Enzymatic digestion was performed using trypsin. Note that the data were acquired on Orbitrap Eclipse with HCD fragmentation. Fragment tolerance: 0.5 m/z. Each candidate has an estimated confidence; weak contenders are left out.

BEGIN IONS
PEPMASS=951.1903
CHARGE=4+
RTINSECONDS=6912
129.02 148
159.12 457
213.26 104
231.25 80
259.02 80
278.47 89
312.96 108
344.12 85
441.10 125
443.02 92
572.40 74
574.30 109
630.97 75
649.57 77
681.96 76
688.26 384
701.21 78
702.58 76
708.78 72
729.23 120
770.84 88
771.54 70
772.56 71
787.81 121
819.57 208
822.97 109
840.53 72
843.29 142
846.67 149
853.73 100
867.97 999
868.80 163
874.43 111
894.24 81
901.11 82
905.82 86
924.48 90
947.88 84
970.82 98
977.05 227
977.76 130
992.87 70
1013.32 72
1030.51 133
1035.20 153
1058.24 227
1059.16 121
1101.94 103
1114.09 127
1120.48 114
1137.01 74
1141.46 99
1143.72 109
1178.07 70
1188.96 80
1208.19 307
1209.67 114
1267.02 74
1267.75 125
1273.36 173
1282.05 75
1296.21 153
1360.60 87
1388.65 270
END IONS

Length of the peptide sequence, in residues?
Residue count: 31.

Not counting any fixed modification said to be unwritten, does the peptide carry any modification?
Yes. Modification(s): oxidation on M9 and carbamidomethylation on C17.

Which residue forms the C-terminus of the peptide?
Lysine (K)

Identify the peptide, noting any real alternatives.
#1 VLMVEEPSM(+15.99)NLEWLYGC(+57.02)PPPYHTFEEPVYMK - 0.98

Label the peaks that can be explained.
867.97 y14^2+; 159.12 imm W; 1388.65 b12; 1058.24 y17^2+; 819.57 y13^2+; 129.02 y1-H2O; 441.10 y3; 1143.72 y9; 213.26 b2; 924.48 y22^3+; 770.84 y12^2+; 1360.60 a12; 344.12 b3; 947.88 y15^2+; 701.21 b6

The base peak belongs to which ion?
The signal at m/z 867.97 corresponds to y14^2+, namely the last 14 residues (PPPYHTFEEPVYMK), charge 2+.

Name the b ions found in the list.
b2, b3, b6 and b12.

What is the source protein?
Cytochrome c oxidase subunit 1 (MT-CO1, P00395), residues 482 to 512.

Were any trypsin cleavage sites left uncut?
None.